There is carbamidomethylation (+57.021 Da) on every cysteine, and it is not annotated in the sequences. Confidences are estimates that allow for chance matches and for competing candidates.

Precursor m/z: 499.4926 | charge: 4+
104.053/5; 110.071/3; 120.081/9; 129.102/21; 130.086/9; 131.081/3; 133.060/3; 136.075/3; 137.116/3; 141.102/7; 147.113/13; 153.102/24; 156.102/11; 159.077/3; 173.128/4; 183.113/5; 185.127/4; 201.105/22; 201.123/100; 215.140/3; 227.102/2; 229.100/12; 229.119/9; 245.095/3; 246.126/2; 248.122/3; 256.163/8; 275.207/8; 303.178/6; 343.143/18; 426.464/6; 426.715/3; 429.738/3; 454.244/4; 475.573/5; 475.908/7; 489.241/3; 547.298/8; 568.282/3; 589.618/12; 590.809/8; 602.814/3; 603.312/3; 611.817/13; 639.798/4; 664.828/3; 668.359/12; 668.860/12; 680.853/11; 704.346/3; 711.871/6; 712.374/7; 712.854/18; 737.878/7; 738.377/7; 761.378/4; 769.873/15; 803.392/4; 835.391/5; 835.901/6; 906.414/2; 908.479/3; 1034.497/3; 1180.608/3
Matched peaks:
201.123 → a2
201.105 → internal-PM-CO
129.102 → y1-H2O
343.143 → internal-PMN
712.854 → y11^2
769.873 → y12^2
147.113 → y1
229.100 → internal-PM
589.618 → y14^3
680.853 → y11-CH4SO^2
130.086 → y1-NH3
229.119 → b2
275.207 → y2
590.809 → y9^2
738.377 → y12-CH4SO^2 M+1
475.908 → y11^3 M+1
737.878 → y12-CH4SO^2
475.573 → y11^3
835.391 → y13^2
104.053 → imm. M
803.392 → y13-CH4SO^2
136.075 → imm. Y
704.346 → y11-NH3^2
1180.608 → y9
245.095 → internal-PM[+15.9949]
227.102 → internal-PE
Best candidate: DIPMNPM[+15.9949]CIYRSPEKK
Confidence: very likely
Mods: oxidation on M7; Theoretical neutral mass: 1993.9424 Da; Precursor mass error: -0.5 ppm; Matched intensity: 61%; Bonds covered: 7 of 15; Protein: Antithrombin-III (SERPINC1, P01008); Position in protein: 46-61; Organism: Homo sapiens

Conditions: The sample is from Homo sapiens. Experimental condition: material: UPS1 protein standard spike-in; dose: 600 fmol UPS1; method: Q Exactive shotgun LC-MS/MS. Enzyme used for proteolysis: trypsin. Acquired with HCD fragmentation.